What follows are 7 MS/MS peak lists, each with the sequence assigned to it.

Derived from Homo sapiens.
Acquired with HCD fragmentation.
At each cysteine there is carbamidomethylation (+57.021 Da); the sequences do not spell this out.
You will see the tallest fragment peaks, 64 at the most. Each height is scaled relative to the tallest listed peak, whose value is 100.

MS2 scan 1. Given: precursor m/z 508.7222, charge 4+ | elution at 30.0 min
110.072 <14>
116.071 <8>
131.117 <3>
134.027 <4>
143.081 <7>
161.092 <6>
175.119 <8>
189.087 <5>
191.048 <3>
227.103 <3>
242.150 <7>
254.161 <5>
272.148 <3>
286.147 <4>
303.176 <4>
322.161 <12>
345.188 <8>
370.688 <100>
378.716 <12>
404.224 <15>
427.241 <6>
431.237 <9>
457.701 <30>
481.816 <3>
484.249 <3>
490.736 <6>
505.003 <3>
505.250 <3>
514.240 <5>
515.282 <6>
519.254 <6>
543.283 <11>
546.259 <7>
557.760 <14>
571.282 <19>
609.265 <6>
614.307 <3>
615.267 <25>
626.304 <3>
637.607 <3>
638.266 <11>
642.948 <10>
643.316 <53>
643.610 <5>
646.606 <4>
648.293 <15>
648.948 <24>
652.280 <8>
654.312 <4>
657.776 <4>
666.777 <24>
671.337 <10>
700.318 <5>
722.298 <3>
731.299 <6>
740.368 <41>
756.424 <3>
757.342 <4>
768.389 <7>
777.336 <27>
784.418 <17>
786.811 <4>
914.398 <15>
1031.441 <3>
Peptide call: STRPEEGCSLHEEDTQR via the M+1 peak (confidence 0.90)
Annotation: 110.072 is Imm-H; 161.092 is a2; 175.119 is y1; 189.087 is b2; 286.147 is b5²⁺; 303.176 is y2; 345.188 is b3; 404.224 is y3; 457.701 is y7²⁺; 484.249 is int TRPE; 514.240 is y8²⁺; 519.254 is y4; 557.760 is y9²⁺; 571.282 is b5; 648.293 is y5; 657.776 is y11-NH3²⁺; 700.318 is b6; 722.298 is y12-NH3²⁺; 757.342 is b7; 777.336 is y6; 786.811 is y13-NH3²⁺; 914.398 is y7

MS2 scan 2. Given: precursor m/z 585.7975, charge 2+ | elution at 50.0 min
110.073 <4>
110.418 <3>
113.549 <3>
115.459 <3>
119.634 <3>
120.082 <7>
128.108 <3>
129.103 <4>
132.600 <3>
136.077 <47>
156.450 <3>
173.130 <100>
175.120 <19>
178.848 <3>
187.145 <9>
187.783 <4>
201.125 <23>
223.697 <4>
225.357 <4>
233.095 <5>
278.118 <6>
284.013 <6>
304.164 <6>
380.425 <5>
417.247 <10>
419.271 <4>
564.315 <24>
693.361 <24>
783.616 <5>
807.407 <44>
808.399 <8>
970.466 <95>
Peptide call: SIYNEFLER (confidence 0.99)
Annotation: 120.082 is Imm-F; 136.077 is Imm-Y; 173.130 is a2; 175.120 is y1; 201.125 is b2; 278.118 is int YN; 304.164 is y2; 417.247 is y3; 564.315 is y4; 693.361 is y5; 807.407 is y6; 970.466 is y7

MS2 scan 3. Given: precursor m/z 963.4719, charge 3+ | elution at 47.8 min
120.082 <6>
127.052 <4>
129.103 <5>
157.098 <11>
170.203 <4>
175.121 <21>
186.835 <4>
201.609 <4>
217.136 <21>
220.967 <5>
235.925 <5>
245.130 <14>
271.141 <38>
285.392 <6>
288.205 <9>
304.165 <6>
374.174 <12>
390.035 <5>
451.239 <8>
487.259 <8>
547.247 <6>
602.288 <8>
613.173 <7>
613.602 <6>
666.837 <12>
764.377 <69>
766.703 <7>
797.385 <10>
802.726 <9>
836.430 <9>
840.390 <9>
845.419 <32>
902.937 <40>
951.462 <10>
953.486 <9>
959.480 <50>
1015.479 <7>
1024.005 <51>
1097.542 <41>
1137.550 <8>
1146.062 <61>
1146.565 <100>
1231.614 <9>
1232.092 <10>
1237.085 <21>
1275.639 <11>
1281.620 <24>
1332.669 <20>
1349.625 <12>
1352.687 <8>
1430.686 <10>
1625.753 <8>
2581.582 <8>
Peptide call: [Carbamyl]-RKVGNPFELDTQQGPQVDKEQFER (confidence 0.90)
Annotation: 120.082 is Imm-F; 129.103 is int VG-CO; 157.098 is int VG; 175.121 is y1; 217.136 is int PF-CO; 245.130 is int PF; 271.141 is int VGN; 304.165 is y2; 374.174 is int PFE; 451.239 is y3; 487.259 is int PFEL; 602.288 is int PFELD; 666.837 is y11²⁺; 836.430 is y6; 845.419 is y14²⁺; 902.937 is y15²⁺; 951.462 is y7; 959.480 is y16²⁺; 1015.479 is y17-NH3²⁺; 1024.005 is y17²⁺; 1097.542 is y18²⁺; 1137.550 is y19-NH3²⁺; 1146.062 is y19²⁺; 1146.565 is y19²⁺ iso1; 1275.639 is y10; 1332.669 is y11

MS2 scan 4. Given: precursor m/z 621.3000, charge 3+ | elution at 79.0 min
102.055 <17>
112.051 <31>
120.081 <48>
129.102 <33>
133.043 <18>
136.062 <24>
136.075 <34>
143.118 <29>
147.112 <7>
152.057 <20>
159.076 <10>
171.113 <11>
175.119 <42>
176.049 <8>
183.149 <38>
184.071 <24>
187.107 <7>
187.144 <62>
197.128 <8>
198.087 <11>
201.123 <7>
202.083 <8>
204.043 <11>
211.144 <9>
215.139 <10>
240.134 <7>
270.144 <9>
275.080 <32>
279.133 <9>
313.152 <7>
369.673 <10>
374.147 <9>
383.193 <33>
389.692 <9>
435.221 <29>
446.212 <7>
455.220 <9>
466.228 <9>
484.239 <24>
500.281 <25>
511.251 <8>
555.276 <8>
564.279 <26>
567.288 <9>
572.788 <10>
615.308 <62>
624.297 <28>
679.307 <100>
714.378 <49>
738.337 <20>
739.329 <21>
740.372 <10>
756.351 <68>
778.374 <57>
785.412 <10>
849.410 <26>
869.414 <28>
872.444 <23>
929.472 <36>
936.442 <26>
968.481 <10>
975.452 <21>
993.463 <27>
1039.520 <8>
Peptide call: PLGDTASNLGSAVDELM[Oxidation]R (confidence 0.99)
Annotation: 102.055 is Imm-E; 143.118 is int LG-CO; 159.076 is int AS; 171.113 is int LG; 175.119 is y1; 183.149 is a2; 184.071 is int SN-H2O; 202.083 is int SN; 211.144 is b2; 383.193 is b4; 389.692 is y6²⁺; 466.228 is b5-H2O; 484.239 is b5; 500.281 is y4-CH4SO; 555.276 is b6; 564.279 is y4; 615.308 is y5-CH4SO; 624.297 is b7-H2O; 679.307 is y5; 714.378 is y6-CH4SO; 738.337 is b8-H2O; 739.329 is b8-NH3; 756.351 is b8; 778.374 is y6; 785.412 is y7-CH4SO; 849.410 is y7; 872.444 is y8-CH4SO; 929.472 is y9-CH4SO; 936.442 is y8; 975.452 is y9-H2O; 993.463 is y9

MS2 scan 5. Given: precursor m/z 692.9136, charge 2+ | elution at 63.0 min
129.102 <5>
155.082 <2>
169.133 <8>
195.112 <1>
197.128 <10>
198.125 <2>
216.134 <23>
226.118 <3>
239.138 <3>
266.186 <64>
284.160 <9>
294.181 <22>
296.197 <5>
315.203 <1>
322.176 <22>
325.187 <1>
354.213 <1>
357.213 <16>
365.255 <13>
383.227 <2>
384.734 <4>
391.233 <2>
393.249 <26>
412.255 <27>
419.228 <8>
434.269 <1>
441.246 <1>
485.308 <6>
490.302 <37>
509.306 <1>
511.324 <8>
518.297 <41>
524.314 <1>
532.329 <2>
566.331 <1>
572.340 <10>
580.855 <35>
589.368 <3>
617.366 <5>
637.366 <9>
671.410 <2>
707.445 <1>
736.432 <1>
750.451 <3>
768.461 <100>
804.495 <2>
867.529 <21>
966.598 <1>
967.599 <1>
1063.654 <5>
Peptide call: [Gln->pyro-Glu]-QLPPVVPVSKPGAL (confidence 0.99)
Annotation: 155.082 is int PG; 195.112 is int PP; 197.128 is a2; 198.125 is int SK-H2O; 216.134 is int SK; 226.118 is int PGA; 284.160 is int PVS; 294.181 is a3; 296.197 is int PVV; 315.203 is int VSK; 322.176 is b3; 354.213 is int KPGA; 357.213 is y4; 383.227 is int VPVS; 384.734 is y8²⁺; 391.233 is a4; 393.249 is int PPVV; 412.255 is int PVSK; 419.228 is b4; 434.269 is y9²⁺; 485.308 is y5; 490.302 is a5; 509.306 is int PVSKP; 518.297 is b5; 532.329 is y11²⁺; 566.331 is int PVSKPG; 572.340 is y6; 580.855 is y12²⁺; 589.368 is a6; 617.366 is b6; 671.410 is y7; 750.451 is y8-H2O; 768.461 is y8; 867.529 is y9; 966.598 is y10; 967.599 is y10 iso1; 1063.654 is y11

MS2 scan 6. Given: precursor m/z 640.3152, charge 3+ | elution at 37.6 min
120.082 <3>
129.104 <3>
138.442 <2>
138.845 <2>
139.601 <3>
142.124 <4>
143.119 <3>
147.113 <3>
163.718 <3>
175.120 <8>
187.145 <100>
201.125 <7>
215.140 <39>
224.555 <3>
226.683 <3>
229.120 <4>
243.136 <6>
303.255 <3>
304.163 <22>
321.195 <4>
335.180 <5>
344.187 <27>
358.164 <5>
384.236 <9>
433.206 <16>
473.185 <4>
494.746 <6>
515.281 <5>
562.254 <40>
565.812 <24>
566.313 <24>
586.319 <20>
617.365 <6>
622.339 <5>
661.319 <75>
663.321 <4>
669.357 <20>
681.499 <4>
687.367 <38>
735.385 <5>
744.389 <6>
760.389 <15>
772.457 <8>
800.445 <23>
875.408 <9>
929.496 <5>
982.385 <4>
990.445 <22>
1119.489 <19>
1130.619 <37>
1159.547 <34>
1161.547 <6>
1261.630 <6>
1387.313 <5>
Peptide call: RVQMATLEDDVVEEER (confidence 0.99)
Annotation: 175.120 is y1; 187.145 is int TL-CO; 201.125 is int VE-CO; 215.140 is int TL; 229.120 is int VE; 243.136 is int LE; 304.163 is y2; 335.180 is b6-H2O²⁺; 344.187 is b6²⁺; 358.164 is int LED; 384.236 is b3; 433.206 is y3; 515.281 is b4; 562.254 is y4; 586.319 is b5; 661.319 is y5; 669.357 is b6-H2O; 687.367 is b6; 760.389 is y6; 772.457 is a7; 800.445 is b7; 875.408 is y7; 929.496 is b8; 990.445 is y8; 1119.489 is y9; 1159.547 is b10

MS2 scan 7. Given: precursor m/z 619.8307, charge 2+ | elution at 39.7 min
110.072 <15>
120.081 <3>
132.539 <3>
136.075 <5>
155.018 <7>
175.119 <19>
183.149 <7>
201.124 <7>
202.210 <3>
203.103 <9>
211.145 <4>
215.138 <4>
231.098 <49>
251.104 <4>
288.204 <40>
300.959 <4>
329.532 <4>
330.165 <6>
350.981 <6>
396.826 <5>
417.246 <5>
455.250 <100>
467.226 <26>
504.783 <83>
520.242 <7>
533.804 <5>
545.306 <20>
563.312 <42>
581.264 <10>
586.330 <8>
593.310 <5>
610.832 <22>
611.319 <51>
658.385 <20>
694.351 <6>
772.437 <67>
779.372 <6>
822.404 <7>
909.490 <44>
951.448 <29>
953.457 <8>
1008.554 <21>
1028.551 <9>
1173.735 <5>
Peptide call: TEVHNLQELR (confidence 0.99)
Annotation: 110.072 is Imm-H; 175.119 is y1; 203.103 is a2; 231.098 is b2; 288.204 is y2; 330.165 is b3; 417.246 is y3; 455.250 is y7²⁺; 467.226 is b4; 504.783 is y8²⁺; 545.306 is y4; 581.264 is b5; 610.832 is precursor-H2O²⁺; 611.319 is precursor-NH3²⁺; 658.385 is y5; 694.351 is b6; 772.437 is y6; 822.404 is b7; 909.490 is y7; 951.448 is b8; 1008.554 is y8